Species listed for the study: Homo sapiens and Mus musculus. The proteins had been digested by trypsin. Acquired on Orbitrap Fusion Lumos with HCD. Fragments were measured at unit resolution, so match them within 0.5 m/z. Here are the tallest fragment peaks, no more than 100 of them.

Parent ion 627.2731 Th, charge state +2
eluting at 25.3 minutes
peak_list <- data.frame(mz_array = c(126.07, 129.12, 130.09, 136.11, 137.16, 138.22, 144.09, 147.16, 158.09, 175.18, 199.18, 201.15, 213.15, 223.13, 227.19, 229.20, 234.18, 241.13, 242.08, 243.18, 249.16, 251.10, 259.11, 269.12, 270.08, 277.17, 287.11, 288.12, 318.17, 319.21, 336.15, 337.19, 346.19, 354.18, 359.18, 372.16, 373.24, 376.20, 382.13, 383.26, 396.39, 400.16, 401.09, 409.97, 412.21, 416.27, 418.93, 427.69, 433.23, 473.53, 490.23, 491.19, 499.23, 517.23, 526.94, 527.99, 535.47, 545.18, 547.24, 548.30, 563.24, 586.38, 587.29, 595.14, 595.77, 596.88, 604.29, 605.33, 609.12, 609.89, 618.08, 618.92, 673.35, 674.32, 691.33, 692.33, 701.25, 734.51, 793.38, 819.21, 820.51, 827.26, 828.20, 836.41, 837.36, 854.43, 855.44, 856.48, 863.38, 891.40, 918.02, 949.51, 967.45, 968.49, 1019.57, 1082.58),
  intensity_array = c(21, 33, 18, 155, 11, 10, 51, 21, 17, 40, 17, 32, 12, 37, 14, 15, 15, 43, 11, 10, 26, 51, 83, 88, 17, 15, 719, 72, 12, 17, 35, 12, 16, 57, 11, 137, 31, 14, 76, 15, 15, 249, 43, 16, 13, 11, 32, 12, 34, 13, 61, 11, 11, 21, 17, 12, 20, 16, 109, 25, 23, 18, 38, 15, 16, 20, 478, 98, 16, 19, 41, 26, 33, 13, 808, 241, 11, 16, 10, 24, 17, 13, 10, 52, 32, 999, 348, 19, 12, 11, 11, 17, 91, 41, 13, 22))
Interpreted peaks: 136.11 -> Imm-Y; 144.09 -> a1; 175.18 -> y1; 259.11 -> a2; 269.12 -> b2-H2O; 287.11 -> b2; 372.16 -> a3; 382.13 -> b3-H2O; 383.26 -> b3-H2O 13C; 400.16 -> b3; 401.09 -> b3 13C; 433.23 -> y5; 490.23 -> y6; 491.19 -> y6 13C; 547.24 -> y7; 548.30 -> y7 13C; 563.24 -> b4; 587.29 -> y8-NH3; 604.29 -> y8; 605.33 -> y8 13C; 673.35 -> y9-H2O; 691.33 -> y9; 692.33 -> y9 13C; 836.41 -> y10-H2O; 854.43 -> y10; 855.44 -> y10 13C; 967.45 -> y11; 968.49 -> y11 13C; 1082.58 -> y12
Suggested sequence: (ac)-EDIYSGGGGGGSR
Conf.: favoured, 70%